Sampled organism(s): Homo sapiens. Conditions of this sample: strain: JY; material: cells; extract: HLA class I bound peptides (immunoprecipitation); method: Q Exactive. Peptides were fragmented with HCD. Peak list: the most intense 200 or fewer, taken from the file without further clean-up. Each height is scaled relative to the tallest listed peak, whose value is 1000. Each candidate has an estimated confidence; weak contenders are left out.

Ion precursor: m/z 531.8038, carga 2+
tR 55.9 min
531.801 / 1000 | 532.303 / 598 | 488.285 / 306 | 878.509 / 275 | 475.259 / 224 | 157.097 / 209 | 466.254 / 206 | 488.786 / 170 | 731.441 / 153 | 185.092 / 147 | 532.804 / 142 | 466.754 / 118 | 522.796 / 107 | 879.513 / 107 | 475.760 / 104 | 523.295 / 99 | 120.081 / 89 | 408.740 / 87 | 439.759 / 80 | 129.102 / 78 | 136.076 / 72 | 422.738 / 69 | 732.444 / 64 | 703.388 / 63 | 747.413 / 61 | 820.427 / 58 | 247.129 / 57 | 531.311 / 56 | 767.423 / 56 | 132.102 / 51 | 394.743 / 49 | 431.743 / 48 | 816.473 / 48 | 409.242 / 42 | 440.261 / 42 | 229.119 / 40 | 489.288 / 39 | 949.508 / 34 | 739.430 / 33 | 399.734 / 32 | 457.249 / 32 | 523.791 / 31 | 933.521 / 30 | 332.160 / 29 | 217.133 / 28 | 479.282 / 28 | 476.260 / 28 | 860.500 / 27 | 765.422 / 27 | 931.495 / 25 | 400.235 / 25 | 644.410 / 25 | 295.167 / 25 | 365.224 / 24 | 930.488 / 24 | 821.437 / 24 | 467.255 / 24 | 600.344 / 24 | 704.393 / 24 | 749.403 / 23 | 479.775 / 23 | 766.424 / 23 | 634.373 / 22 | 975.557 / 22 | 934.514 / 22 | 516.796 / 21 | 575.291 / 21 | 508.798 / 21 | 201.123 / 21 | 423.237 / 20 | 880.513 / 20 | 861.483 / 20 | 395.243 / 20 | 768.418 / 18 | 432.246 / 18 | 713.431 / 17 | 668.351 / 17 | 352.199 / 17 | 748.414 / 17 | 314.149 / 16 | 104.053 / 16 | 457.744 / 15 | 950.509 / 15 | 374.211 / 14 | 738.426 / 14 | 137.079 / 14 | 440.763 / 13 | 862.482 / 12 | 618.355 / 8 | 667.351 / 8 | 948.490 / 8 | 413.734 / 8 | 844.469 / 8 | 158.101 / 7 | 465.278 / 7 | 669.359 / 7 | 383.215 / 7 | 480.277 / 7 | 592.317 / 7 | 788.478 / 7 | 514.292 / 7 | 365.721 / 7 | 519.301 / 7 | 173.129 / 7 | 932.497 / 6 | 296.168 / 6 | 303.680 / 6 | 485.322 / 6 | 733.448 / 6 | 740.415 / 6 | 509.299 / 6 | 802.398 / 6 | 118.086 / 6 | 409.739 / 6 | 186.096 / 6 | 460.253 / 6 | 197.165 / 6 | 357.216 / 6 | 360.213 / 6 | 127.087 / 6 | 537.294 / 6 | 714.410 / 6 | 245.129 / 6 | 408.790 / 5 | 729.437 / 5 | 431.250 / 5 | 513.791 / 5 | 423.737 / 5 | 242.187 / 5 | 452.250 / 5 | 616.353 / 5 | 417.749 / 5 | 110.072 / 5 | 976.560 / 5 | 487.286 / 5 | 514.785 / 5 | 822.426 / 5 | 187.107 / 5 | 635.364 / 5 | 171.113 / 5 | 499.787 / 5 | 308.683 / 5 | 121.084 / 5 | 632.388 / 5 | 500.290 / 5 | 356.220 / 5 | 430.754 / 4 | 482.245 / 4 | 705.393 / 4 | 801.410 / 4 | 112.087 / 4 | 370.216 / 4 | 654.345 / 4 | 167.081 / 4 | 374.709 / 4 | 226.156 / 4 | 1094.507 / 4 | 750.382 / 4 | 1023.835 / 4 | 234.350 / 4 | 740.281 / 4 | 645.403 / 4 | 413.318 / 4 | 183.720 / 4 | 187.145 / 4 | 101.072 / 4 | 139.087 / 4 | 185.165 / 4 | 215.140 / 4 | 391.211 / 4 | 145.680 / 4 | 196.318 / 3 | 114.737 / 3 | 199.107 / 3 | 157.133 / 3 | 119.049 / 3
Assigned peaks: 132.10 -> y1 +L, 247.13 -> y2 +D, 360.21 -> y3 +L, 644.41 -> y5 +RK, 731.44 -> y6 +S, 878.51 -> y7 +F, 439.76 -> y7(2+), 975.56 -> y8 +P, 488.29 -> y8(2+), 185.09 -> b2 +SP, 332.16 -> b3 +F, 575.29 -> b5 +SR, 703.39 -> b6 +K, 352.20 -> b6(2+), 816.47 -> b7 +L, 408.74 -> b7(2+), 931.50 -> b8 +D, 466.25 -> b8(2+), 229.12 -> y2-18, 713.43 -> y6-18, 714.41 -> y6-17, 357.22 -> y6-18(2+), 860.50 -> y7-18, 861.48 -> y7-17, 430.75 -> y7-18(2+), 479.28 -> y8-18(2+), 479.78 -> y8-17(2+), 167.08 -> b2-18, 314.15 -> b3-18, 399.73 -> b7-18(2+), 457.25 -> b8-18(2+), 457.74 -> b8-17(2+), 157.10 -> a2, 788.48 -> a7, 522.80 -> precursor-18(2+), 531.80 -> precursor(2+), 217.13 -> internal-PF-28, 242.19 -> internal-KL, 245.13 -> internal-PF, 391.21 -> internal-FSR, 485.32 -> internal-SRKL, 519.30 -> internal-FSRK, 616.35 -> internal-PFSRK, 729.44 -> internal-PFSRKL, 112.09 -> imm R-17, 120.08 -> imm F, 121.08 -> imm F iso1, 158.10 -> a2 iso1, 186.10 -> b2 iso1, 400.24 -> b7-18(2+) iso1, 409.24 -> b7(2+) iso1, 409.74 -> b7(2+) iso2, 440.26 -> y7(2+) iso1, 440.76 -> y7(2+) iso2, 466.75 -> b8(2+) iso1, 467.26 -> b8(2+) iso2, 480.28 -> y8-17(2+) iso1, 488.79 -> y8(2+) iso1, 489.29 -> y8(2+) iso2, 523.30 -> precursor-18(2+) iso1, 532.30 -> precursor(2+) iso1, 532.80 -> precursor(2+) iso2, 704.39 -> b6 iso1, 705.39 -> b6 iso2, 732.44 -> y6 iso1, 733.45 -> y6 iso2, 862.48 -> y7-17 iso1, 879.51 -> y7 iso1, 880.51 -> y7 iso2, 932.50 -> b8 iso1, 976.56 -> y8 iso1
Putative peptide: SPFSRKLDL
Chance of being right: 0.90
Not ruled out: none
Modifications: none
Mass error: +5.7 ppm
Measured neutral mass: 1061.593 Da
Residues whose order the peaks leave open: none